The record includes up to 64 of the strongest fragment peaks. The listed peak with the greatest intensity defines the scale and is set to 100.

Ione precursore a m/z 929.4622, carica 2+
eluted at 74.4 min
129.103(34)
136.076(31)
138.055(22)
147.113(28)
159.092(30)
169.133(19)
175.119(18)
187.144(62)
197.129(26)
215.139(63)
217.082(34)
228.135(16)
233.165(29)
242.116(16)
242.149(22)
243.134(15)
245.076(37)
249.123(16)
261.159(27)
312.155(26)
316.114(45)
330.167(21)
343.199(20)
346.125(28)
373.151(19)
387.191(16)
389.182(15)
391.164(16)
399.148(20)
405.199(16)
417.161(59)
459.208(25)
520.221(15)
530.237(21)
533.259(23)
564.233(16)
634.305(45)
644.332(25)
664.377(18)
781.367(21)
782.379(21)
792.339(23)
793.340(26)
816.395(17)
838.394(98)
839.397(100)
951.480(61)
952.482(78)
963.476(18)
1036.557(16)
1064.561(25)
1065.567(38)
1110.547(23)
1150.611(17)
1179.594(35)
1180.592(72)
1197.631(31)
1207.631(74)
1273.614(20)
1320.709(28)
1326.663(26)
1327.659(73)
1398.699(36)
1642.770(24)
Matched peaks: 147.11 y1; 644.33 y6; 816.40 y8; 963.48 y9; 1110.55 y10; 1273.61 y11; 215.14 b2; 343.20 b3; 129.10 y1-H2O; 197.13 b2-H2O; 187.14 a2; 136.08 immonium Y
Shortlist:
  TLQLEYFFTAGPDEVK	90%
Share of listed intensity explained: 18%
Cleavages seen: 8 of 15
Protein's organism: Psylliodes chrysocephalus
Order not fixed by the main ion series: T1-L2, L4-E5, T9-A10, G11-V15

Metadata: The biological material was derived from Psylliodes chrysocephalus. Experimental condition: material: whole body, adult females (pool of 4). Enzyme used for proteolysis: trypsin. Spectra from Q Exactive, fragmentation method HCD.